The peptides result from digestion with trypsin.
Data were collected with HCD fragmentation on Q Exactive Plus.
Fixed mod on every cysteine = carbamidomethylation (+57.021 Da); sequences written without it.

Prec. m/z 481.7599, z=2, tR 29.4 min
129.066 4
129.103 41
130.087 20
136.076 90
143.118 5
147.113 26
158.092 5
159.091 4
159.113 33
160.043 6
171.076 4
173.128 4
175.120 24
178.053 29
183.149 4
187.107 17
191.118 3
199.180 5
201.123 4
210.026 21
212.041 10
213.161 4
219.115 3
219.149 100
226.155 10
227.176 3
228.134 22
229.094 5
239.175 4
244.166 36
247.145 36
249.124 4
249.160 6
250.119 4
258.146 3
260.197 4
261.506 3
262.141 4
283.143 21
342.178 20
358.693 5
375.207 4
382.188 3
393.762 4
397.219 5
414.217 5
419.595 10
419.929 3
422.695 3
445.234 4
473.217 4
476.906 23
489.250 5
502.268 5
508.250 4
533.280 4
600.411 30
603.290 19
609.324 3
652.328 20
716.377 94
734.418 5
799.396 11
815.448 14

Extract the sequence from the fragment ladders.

The neutral mass of the precursor (m/z 481.7599, 2+) is 961.505 Da.

y ladder from the C-terminus, baseline water + proton = 19.018:
y1 147.113: +128.095 = K
y2 244.166: +97.053 = P
y3 375.207: +131.041 = M
y4 489.250: +114.043 = N
y5 603.290: +114.040 = N
y6 716.377: +113.087 = L/I
y7 815.448: +99.071 = V
End of the y ladder to MH+: 147.06 = F

So the match is FVINNMPK, and its mass works out to 961.506 Da. The masses do not tell L from I, so that choice is not read from the ladders.

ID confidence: confident, 99%
Ions assigned:
219.149  a2
716.377  y6
129.103  y1-H2O
247.145  b2
244.166  y2
147.113  y1
130.087  y1-NH3
342.178  internal-INN
603.290  y5
815.448  y7
226.155  y2-H2O
489.250  y4
358.693  y6²⁺
375.207  y3
473.217  internal-INNM